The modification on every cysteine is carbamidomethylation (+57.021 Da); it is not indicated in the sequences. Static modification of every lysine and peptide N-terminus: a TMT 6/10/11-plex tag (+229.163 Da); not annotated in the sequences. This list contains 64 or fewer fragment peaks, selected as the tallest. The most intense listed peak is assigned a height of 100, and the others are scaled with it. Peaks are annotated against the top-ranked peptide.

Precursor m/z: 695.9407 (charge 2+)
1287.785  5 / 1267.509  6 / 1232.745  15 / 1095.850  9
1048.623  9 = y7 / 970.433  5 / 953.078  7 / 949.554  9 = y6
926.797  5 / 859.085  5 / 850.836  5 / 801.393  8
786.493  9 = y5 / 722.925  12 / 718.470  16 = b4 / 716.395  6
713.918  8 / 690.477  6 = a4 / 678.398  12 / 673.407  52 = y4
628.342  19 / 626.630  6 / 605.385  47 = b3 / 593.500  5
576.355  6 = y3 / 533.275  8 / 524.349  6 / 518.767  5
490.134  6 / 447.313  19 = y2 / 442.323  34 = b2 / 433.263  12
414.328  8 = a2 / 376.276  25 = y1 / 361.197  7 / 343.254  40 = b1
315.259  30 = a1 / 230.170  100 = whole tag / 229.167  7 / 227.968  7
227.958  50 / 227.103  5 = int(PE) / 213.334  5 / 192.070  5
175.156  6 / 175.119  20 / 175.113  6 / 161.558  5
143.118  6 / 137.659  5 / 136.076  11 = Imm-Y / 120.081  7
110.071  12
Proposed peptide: IVYLPEAK
How sure: 0.99
Formula: C61[13C]8H113N11[15N]2O16 | Calculated monoisotopic mass: 1389.8637 Da | Precursor mass error: +2.2 ppm | Intensity explained: 57% | Bond coverage: 7 of 7 | Protein match: ATP-dependent DNA helicase 2 subunit 1 (Irbp, Q23976) | Residues: 449-456 | Species: Drosophila melanogaster | Order not fixed by the main ion series: none

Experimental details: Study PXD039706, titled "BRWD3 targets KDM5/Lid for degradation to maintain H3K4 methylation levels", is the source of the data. The origin of the sample is Drosophila melanogaster. Sample conditions: material: embryos; time: 18-24 h after egg laying; extract: anti-HA immunoprecipitation; mixed conditions: BRWD3-HA IP and Oregon-R control IP, 3 replicates each. Peptides were produced with trypsin as the protease. Instrument used: Orbitrap Fusion. Fragmentation used: HCD.